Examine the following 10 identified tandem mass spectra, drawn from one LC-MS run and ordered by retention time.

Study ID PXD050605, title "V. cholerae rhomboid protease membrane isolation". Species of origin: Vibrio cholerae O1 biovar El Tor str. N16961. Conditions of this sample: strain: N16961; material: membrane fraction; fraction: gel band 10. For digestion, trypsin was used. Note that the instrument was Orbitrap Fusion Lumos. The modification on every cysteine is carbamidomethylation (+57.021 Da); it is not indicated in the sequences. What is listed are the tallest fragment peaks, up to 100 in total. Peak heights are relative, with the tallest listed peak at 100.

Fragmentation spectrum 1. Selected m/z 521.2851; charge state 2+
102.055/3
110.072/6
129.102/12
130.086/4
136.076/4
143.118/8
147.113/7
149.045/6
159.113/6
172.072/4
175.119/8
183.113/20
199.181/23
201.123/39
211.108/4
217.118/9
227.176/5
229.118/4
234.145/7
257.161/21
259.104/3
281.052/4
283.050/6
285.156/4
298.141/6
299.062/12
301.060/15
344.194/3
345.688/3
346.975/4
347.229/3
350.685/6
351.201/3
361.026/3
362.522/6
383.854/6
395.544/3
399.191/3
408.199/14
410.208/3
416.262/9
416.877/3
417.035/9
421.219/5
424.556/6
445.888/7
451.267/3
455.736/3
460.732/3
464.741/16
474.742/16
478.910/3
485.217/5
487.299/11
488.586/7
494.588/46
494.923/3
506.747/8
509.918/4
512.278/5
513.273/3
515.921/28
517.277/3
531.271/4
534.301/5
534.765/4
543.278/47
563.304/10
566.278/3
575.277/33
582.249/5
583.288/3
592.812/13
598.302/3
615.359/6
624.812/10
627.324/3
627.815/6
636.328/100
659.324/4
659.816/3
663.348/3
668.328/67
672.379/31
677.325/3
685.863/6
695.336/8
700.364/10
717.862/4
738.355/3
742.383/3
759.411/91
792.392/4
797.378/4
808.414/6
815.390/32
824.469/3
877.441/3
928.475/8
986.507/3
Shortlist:
1) LLDHSELSK | good
Calculated monoisotopic mass: 1040.5502 Da; Error: +5.2 ppm; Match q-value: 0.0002; Species: Vibrio cholerae
Explained peaks: imm. E (102.055), imm. H (110.072), y1-H2O (129.102), y1-NH3 (130.086), y1 (147.113), a2 (199.181), y2-NH3 (217.118), b2 (227.176), y2 (234.145), y3 (347.229), y6++ (350.685), y7-H2O++ (399.191), y7++ (408.199), y8-H2O++ (455.736), y8++ (464.741), prec-H2O++ (512.278), y5 (563.304), b6-H2O (677.325), b6 (695.336), y6 (700.364), y7-H2O (797.378), b7 (808.414), y7 (815.390), b8-H2O (877.441), y8 (928.475)

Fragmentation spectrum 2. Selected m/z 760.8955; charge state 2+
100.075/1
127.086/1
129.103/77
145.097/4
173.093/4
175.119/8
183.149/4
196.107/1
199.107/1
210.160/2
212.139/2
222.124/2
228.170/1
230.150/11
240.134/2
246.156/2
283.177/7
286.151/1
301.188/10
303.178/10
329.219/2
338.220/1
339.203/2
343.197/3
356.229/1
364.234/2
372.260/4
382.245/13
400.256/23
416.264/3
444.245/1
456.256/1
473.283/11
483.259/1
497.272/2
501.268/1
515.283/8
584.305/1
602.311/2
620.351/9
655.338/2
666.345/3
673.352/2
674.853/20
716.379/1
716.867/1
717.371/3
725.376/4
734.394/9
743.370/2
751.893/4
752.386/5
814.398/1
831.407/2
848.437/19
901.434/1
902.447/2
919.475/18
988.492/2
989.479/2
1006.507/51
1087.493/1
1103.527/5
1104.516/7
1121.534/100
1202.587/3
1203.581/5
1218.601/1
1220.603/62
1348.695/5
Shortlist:
1) ATKVDSANNFGIGAR | firm
Calculated monoisotopic mass: 1519.7743 Da; Error: +1.4 ppm; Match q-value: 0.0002; Species: Vibrio cholerae
Explained peaks: a2 (145.097), b2 (173.093), y1 (175.119), TK-H2O internal (212.139), KV internal (228.170), TK internal (230.150), y2 (246.156), b3-H2O (283.177), y3-NH3 (286.151), b3 (301.188), y3 (303.178), TKV internal (329.219), KVD internal (343.197), a4 (372.260), b4-H2O (382.245), b4 (400.256), y4 (416.264), TKVD internal (444.245), y5-NH3 (456.256), y5 (473.283), b5-H2O (497.272), b5 (515.283), b6-H2O (584.305), b6 (602.311), y6 (620.351), b7-H2O (655.338), y13-NH3++ (666.345), b7 (673.352), y13++ (674.853), y14-NH3++ (716.867), y7-NH3 (717.371), y14++ (725.376), y7 (734.394), prec-H2O++ (751.893), prec-NH3++ (752.386), y8-NH3 (831.407), y8 (848.437), b9 (901.434), y9-NH3 (902.447), y9 (919.475), y10-H2O (988.492), y10-NH3 (989.479), y10 (1006.507), y11-H2O (1103.527), y11-NH3 (1104.516), y11 (1121.534), y12-H2O (1202.587), y12-NH3 (1203.581), b12 (1218.601), y12 (1220.603), y13 (1348.695)

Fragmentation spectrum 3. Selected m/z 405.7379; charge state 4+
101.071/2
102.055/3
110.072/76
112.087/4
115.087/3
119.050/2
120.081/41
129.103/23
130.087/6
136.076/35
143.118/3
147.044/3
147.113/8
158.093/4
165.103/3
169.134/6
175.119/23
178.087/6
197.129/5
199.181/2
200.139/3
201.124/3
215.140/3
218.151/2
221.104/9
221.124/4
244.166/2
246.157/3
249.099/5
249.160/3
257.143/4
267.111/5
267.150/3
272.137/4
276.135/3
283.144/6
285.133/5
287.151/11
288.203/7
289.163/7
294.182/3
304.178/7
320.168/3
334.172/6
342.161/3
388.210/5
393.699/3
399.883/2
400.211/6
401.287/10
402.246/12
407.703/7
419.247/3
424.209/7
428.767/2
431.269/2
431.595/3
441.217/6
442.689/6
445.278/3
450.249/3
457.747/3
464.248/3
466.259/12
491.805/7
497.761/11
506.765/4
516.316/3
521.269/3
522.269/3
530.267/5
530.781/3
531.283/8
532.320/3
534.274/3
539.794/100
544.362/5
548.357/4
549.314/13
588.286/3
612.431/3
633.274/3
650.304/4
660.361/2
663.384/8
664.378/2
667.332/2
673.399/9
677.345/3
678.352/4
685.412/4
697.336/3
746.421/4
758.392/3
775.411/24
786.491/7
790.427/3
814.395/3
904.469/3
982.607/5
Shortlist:
1) YFQAKPVIEQIKR | good
Calculated monoisotopic mass: 1618.9195 Da; Error: +1.8 ppm; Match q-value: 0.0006; Species: Vibrio cholerae
Explained peaks: imm. Q (101.071), imm. E (102.055), imm. R-NH3 (112.087), imm. F (120.081), imm. Y (136.076), y1-NH3 (158.093), y1 (175.119), y3-NH3++ (200.139), a2 (283.144), y8++ (491.805), y4 (544.362), y5 (673.399), y6 (786.491), y8 (982.607)
Likely also present: HFRPEFLNR [z=3] - b2 (285.133), y2 (289.163), y3 (402.246), y4 (549.314), b5 (667.332), y6 (775.411)

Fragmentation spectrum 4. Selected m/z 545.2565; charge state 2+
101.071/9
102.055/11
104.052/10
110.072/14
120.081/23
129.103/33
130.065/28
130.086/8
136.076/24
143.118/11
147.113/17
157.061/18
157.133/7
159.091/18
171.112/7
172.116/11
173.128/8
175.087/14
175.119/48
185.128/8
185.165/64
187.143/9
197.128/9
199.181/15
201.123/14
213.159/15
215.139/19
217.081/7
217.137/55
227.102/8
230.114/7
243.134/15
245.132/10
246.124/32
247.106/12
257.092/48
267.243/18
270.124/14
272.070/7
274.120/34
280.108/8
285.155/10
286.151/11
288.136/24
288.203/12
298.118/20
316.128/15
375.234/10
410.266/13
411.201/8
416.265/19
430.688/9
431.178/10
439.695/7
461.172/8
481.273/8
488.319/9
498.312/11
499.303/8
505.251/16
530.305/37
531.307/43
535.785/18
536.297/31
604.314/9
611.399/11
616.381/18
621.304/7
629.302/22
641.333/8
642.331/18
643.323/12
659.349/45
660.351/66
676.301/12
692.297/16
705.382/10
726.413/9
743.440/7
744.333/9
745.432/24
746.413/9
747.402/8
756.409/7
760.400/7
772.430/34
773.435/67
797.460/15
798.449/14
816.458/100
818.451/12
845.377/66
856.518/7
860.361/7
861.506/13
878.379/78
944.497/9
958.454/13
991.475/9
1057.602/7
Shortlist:
1) MLTDGSFYR | good
Calculated monoisotopic mass: 1088.4961 Da; Error: +2.2 ppm; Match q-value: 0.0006; Species: Vibrio cholerae
Explained peaks: imm. M (104.052), imm. F (120.081), imm. Y (136.076), y1 (175.119), a2 (217.137), b2 (245.132), y5 (629.302), y6 (744.333), y7 (845.377), y8 (958.454)

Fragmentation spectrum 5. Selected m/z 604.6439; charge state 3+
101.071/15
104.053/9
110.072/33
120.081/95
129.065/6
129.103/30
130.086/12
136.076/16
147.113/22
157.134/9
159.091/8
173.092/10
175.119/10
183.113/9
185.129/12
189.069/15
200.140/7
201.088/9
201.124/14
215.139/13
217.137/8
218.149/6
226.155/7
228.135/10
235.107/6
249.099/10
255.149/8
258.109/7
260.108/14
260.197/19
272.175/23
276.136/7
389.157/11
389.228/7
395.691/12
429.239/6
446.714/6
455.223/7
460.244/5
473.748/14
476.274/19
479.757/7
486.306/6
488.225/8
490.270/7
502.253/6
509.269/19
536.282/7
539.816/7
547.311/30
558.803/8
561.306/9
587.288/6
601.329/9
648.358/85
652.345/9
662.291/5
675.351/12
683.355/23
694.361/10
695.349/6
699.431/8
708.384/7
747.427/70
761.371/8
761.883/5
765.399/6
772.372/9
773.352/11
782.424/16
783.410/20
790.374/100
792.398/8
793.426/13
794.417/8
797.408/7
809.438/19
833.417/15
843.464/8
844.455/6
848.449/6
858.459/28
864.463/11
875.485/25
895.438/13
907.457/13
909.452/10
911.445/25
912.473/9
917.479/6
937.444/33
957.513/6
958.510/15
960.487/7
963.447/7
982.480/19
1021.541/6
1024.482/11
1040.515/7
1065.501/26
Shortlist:
1) KPYTANDFQVTASELK | firm
Calculated monoisotopic mass: 1810.9101 Da; Error: -0.1 ppm; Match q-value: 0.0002
Explained peaks: imm. Q (101.071), imm. F (120.081), y1-H2O (129.103), y1-NH3 (130.086), imm. Y (136.076), y1 (147.113), TA internal (173.092), VT-H2O internal (183.113), QV-CO internal (200.140), VT internal (201.124), b2 (226.155), QV internal (228.135), y2 (260.197), FQ internal (276.136), b7++ (395.691), y8-H2O++ (429.239), y4 (476.274), b4 (490.270), y5 (547.311), b5 (561.306), y6 (648.358), b6 (675.351), y7 (747.427), b7-NH3 (773.352), b7 (790.374), b15++ (833.417), y8-NH3 (858.459), y8 (875.485), a8 (909.452), b8 (937.444), b9 (1065.501)
Likely also present: RVFAYATHAVFSGNAAK [z=3] - y2 (218.149), b6 (708.384), y8 (793.426), b7 (809.438), y9 (864.463)

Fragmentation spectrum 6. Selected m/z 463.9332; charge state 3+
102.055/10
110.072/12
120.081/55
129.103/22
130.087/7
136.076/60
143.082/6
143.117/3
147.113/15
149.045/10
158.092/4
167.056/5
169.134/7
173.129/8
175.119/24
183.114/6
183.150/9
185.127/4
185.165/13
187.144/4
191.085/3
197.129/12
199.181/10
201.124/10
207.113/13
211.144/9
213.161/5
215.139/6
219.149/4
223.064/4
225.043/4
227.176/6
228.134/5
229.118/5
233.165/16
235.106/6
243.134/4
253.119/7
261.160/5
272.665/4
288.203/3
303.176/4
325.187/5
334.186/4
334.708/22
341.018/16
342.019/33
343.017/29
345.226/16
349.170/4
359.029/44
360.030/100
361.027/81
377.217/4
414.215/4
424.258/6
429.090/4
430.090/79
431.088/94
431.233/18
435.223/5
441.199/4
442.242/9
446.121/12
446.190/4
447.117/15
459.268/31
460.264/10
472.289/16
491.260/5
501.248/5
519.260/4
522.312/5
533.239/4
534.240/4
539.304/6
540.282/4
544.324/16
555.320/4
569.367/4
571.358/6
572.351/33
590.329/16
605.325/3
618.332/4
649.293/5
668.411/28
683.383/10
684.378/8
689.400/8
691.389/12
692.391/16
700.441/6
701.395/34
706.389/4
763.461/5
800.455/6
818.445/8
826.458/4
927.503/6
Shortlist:
1) VKGGFTVELNGIR | firm
Calculated monoisotopic mass: 1388.7776 Da; Error: +0.1 ppm; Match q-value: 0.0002; Species: Vibrio cholerae
Explained peaks: imm. E (102.055), imm. F (120.081), y1-NH3 (158.092), y1 (175.119), b2-NH3 (211.144), y2 (288.203), b4-NH3 (325.187), y3 (345.226), y4-NH3 (442.242), y4 (459.268), y5-NH3 (555.320), y5 (572.351), b6 (590.329), y6-H2O (683.383), b7 (689.400), y6 (701.395), y7 (800.455), b8 (818.445)

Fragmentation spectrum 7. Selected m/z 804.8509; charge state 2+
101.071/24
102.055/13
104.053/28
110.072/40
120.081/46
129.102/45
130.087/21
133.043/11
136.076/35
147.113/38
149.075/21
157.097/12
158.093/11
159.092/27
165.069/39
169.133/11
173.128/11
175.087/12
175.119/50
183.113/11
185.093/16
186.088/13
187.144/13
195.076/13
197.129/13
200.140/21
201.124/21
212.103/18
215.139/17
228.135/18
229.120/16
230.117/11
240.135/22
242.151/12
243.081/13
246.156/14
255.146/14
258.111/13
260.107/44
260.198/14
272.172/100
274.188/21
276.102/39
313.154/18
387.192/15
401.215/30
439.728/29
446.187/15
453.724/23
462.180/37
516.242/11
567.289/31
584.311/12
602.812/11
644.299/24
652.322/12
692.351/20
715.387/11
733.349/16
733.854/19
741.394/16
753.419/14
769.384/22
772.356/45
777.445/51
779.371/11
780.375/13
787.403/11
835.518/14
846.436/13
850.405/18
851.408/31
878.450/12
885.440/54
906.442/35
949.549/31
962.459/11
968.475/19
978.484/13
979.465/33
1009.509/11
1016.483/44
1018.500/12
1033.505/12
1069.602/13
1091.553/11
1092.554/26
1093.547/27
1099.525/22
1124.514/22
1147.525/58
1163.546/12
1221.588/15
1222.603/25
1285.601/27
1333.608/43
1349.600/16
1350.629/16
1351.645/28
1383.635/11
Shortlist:
1) M[Oxidation]QWMMLQQDEPR | good
Calculated monoisotopic mass: 1607.6895 Da; Error: -1.4 ppm; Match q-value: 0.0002; Species: Vibrio cholerae
Explained peaks: imm. Q (101.071), imm. E (102.055), imm. M (104.053), y1-NH3 (158.093), imm. W (159.092), y1 (175.119), b2-CH4SO (212.103), y2-NH3 (255.146), y2 (272.172), b2 (276.102), y3 (401.215), QWM internal (446.187), b3 (462.180), y4 (516.242), y5 (644.299), y6 (772.356), y7 (885.440), y8 (1016.483), y9 (1147.525), y10 (1333.608)

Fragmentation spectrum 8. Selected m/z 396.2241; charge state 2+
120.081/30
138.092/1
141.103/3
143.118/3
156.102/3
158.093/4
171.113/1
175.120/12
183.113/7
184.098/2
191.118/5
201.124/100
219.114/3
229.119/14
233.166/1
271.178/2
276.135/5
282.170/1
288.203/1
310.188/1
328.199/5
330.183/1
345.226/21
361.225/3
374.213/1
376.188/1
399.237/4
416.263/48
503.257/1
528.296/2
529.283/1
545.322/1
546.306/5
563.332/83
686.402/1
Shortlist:
1) DLFAGIR | firm
Calculated monoisotopic mass: 790.4337 Da; Error: -0.1 ppm; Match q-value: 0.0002; Species: Vibrio cholerae
Explained peaks: imm. F (120.081), GI-CO internal (143.118), y1-NH3 (158.093), GI internal (171.113), y1 (175.120), FA-CO internal (191.118), a2 (201.124), FA internal (219.114), b2 (229.119), y2-NH3 (271.178), FAG internal (276.135), y5++ (282.170), y2 (288.203), y3-NH3 (328.199), y3 (345.226), b3 (376.188), y4-NH3 (399.237), y4 (416.263), y5-NH3 (546.306), y5 (563.332)

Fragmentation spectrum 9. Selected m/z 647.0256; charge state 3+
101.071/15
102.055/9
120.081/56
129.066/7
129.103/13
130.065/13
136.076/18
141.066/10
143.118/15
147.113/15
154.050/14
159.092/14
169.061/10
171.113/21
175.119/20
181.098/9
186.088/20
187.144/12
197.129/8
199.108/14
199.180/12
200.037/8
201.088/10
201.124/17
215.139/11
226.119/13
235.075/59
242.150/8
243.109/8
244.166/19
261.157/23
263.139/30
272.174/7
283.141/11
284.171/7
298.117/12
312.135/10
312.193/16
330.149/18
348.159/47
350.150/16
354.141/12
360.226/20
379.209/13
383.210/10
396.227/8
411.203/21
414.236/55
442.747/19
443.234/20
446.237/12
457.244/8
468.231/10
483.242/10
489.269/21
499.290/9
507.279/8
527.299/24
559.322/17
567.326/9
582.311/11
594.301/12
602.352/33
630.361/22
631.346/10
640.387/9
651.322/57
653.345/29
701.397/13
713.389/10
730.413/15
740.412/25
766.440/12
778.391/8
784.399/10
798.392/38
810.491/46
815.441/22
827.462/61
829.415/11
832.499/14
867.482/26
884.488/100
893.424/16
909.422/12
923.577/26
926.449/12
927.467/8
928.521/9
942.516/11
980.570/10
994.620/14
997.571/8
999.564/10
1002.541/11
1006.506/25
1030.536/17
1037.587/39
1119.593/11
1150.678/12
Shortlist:
1) GIAEQTNLLALNAAIEAAR | good
Calculated monoisotopic mass: 1938.0534 Da; Error: +0.8 ppm; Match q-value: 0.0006
Explained peaks: imm. Q (101.071), imm. E (102.055), a2 (143.118), b2 (171.113), y1 (175.119), b3 (242.150), y4 (446.237), y5 (559.322), y6 (630.361), y7 (701.397), y8 (815.441), y9 (928.521), y10 (999.564)
Likely also present: GDGAALGLLPWPK [z=2] - y1 (147.113), y2 (244.166), y4 (527.299), y5 (640.387), y7 (810.491), y8 (923.577)

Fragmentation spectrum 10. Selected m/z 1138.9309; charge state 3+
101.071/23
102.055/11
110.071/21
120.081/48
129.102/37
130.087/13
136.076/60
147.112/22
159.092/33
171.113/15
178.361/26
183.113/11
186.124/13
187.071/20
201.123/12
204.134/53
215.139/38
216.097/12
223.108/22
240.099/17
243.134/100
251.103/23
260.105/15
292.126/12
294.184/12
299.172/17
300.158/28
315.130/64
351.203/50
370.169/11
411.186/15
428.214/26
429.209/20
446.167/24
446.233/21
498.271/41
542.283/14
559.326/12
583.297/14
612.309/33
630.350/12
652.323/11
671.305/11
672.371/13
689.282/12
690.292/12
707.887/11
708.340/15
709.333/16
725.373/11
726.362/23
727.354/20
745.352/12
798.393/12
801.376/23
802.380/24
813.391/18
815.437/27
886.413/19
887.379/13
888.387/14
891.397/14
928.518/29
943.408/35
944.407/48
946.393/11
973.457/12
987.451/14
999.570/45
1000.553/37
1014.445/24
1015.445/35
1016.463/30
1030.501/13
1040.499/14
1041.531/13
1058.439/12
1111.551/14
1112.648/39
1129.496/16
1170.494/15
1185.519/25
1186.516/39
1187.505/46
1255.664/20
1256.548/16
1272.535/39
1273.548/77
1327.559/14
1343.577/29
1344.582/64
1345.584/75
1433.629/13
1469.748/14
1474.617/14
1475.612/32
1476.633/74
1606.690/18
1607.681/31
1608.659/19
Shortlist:
1) EGVMQISEVTSVISGISEQTNLLALNAAIEAAR | good
Calculated monoisotopic mass: 3413.7712 Da; Error: -0.1 ppm; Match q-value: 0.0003; Species: Vibrio cholerae
Explained peaks: imm. Q (101.071), a1 (102.055), b2 (187.071), y7++ (351.203), y4-NH3 (429.209), y4 (446.233), y5-NH3 (542.283), y5 (559.326), y6 (630.350), b7-H2O (727.354), b7 (745.352), y8 (815.437), y9 (928.518), b9 (973.457), y10 (999.570), y11 (1112.648)
Likely also present: LEIGEQMMASGNAGCNNFFGK [z=2] - y1 (147.112), y2 (204.134), b2 (243.134), y4 (498.271), y5 (612.309), b7 (801.376), y8 (943.408), y9 (1014.445), y12 (1272.535), y13 (1343.577), y14 (1474.617)